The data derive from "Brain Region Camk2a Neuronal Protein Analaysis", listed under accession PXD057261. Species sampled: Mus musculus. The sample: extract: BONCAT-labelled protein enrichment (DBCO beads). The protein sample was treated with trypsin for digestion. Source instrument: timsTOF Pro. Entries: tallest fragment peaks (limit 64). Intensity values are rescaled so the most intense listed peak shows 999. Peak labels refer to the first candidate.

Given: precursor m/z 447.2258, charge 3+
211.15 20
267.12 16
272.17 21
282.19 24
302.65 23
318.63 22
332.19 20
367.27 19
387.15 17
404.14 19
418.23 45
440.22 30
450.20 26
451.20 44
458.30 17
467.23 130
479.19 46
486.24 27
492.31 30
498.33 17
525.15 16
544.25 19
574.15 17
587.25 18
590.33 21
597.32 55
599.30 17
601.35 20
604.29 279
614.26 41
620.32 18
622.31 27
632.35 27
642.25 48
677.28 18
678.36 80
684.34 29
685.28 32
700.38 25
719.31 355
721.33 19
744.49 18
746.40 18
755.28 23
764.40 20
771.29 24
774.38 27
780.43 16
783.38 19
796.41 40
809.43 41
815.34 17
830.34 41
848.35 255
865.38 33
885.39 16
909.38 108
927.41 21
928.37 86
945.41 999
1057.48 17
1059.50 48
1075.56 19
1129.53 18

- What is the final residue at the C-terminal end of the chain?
  R, arginine.

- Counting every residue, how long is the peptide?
  It has 11 residues.

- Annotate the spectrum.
  302.65 = y4++; 450.20 = y3-NH3; 467.23 = y3; 479.19 = int(PEDH); 492.31 = b5; 587.25 = y4-NH3; 604.29 = y4; 642.25 = int(PEDHY); 719.31 = y5; 830.34 = y6-H2O; 848.35 = y6; 927.41 = y7-H2O; 928.37 = y7-NH3; 945.41 = y7; 1129.53 = y9

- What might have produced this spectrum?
  PLALPEDHYER, very strong

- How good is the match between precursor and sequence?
  The expected m/z is 447.2262, making the error -0.9 ppm.